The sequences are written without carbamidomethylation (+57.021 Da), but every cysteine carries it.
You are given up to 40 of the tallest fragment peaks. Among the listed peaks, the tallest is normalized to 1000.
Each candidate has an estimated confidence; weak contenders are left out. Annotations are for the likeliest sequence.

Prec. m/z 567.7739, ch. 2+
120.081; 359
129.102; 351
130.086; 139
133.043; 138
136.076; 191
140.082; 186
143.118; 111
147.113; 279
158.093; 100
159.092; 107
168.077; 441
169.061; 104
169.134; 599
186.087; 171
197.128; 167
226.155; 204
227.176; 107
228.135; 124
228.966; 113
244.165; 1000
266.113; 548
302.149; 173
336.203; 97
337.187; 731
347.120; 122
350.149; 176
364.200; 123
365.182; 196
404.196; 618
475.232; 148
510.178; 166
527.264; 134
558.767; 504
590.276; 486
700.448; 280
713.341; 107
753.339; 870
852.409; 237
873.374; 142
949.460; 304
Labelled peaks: y1 +K = 147.113; y2 +P = 244.165; y3 +C = 404.196; y4 +W = 590.276; y5 +Y = 753.339; y6 +V = 852.409; y7 +P = 949.460; y7^2+ = 475.232; b2 +QG = 186.087; y1-18 = 129.102; y1-17 = 130.086; y2-18 = 226.155; b2-18 = 168.077; b2-17 = 169.061; b3-17 = 266.113; b4-18 = 364.200; b4-17 = 365.182; b5-18 = 527.264; b6-18 = 713.341; b7-18 = 873.374; a2 = 158.093; prec-18^2+ = 558.767; PV-28 internal = 169.134; PV internal = 197.128; WC internal = 347.120; YW internal = 350.149; YWC internal = 510.178; Imm-C(cam) = 133.043; Imm-Y = 136.076; Imm-W = 159.092
Interpretation: QGPVYWCPK
Posterior probability: 99%
PTMs: only the fixed ones
Formula: C53H75N13O13S
Calculated monoisotopic mass: 1133.5328 Da
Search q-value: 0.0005
Observed mass: 1133.533 Da

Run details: Experimental condition: organism: Metallosphaera javensis and Candidatus Micrarchaeota ARM-1; material: whole cells; treatment: co-culture with symbiont ARM-1. Digestion of the proteins employed trypsin. Instrument: Orbitrap Exploris 480; fragmentation: HCD.